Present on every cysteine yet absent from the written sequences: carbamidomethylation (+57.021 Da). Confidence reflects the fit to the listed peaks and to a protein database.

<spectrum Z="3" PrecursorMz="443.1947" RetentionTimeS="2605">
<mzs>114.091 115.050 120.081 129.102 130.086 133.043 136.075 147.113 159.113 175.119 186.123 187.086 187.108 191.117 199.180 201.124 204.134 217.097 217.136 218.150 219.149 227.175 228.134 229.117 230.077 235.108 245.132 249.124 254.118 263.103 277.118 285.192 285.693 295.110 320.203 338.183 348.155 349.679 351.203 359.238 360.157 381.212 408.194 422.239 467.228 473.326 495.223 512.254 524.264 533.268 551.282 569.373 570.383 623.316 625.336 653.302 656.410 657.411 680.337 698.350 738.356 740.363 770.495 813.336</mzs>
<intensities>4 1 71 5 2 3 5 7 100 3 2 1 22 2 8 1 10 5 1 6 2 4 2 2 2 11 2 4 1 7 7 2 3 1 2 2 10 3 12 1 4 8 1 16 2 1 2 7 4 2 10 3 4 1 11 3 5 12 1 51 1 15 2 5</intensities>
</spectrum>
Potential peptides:
* GGDVSVCEWYR, 0.90
Calculated monoisotopic mass: 1326.5663 Da | Mass error: -3.0 ppm | Cleavages seen: 7 of 10 | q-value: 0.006 | Organism: Mus musculus | Observed mass: 1326.562 Da | Stretches of unproven order: V4-V6
Peak labels:
  115.050 b2
  133.043 imm C(cam)
  136.075 imm Y
  175.119 y1
  230.077 b3
  254.118 y3-NH3++
  338.183 y2
  524.264 y3
  653.302 y4
  813.336 y5
Likely also present: SVFEAFGK (2+), giving y1 147.113, b2 187.108, y2 204.134, y3 351.203, y4 422.239, y5 551.282, y6 698.350

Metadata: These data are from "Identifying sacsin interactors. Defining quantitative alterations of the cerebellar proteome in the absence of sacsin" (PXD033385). Organisms in this study: Homo sapiens and Mus musculus. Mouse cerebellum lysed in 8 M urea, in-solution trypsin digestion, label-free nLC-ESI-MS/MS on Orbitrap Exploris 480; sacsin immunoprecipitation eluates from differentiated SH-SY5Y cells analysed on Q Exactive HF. Proteins were subjected to digestion with trypsin. These are HCD spectra.